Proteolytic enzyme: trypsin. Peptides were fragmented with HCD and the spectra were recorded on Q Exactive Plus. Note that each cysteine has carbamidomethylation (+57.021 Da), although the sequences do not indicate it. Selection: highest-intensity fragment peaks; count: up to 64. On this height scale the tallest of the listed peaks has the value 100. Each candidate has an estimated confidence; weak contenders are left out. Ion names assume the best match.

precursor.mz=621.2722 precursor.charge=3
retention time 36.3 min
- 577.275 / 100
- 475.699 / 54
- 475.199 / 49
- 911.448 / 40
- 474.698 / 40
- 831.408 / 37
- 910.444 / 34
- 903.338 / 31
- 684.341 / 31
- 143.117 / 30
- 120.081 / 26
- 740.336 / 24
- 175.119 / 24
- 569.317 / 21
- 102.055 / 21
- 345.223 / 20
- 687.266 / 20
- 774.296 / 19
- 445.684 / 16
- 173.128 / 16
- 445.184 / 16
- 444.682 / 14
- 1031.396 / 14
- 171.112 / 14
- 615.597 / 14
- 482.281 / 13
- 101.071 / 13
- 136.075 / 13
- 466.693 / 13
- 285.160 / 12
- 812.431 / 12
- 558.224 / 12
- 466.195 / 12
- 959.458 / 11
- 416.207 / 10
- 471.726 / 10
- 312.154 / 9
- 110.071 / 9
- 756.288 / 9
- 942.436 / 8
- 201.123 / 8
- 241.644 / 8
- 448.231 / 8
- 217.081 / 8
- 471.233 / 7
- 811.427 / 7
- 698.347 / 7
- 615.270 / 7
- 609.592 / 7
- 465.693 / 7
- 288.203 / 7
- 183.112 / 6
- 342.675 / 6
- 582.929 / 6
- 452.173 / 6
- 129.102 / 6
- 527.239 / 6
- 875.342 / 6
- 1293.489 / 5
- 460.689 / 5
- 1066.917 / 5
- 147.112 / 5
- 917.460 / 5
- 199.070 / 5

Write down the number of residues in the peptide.
It contains 16 residues.

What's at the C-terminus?
R = arginine.

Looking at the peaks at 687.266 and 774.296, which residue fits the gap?
Observed difference: 87.030. Matching residue: serine (S). Residue mass: 87.032.

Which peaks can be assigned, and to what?
175.119: y1 +R | 288.203: y2 +L | 345.223: y3 +G | 482.281: y4 +H | 241.644: y4++ | 569.317: y5 +S | 285.160: y5++ | 684.341: y6 +D | 342.675: y6++ | 831.408: y7 +F | 416.207: y7++ | 959.458: y8 +Q | 582.929: y15+++ | 558.224: b5 | 687.266: b6 +E | 774.296: b7 +S | 903.338: b8 +E | 452.173: b8++ | 1031.396: b9 +Q | 1293.489: b11 +FD | 942.436: y8-NH3 | 471.233: y8-H2O++ | 471.726: y8-NH3++ | 756.288: b7-H2O | 875.342: a8 | 615.270: parent-H2O+++ | 615.597: parent-NH3+++ | 101.071: imm(Q) | 102.055: imm(E) | 110.071: imm(H) | 120.081: imm(F)

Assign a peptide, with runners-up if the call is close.
DGRNDESEQFDSHGLR
Conf.: near certain
Lower-ranked matches: -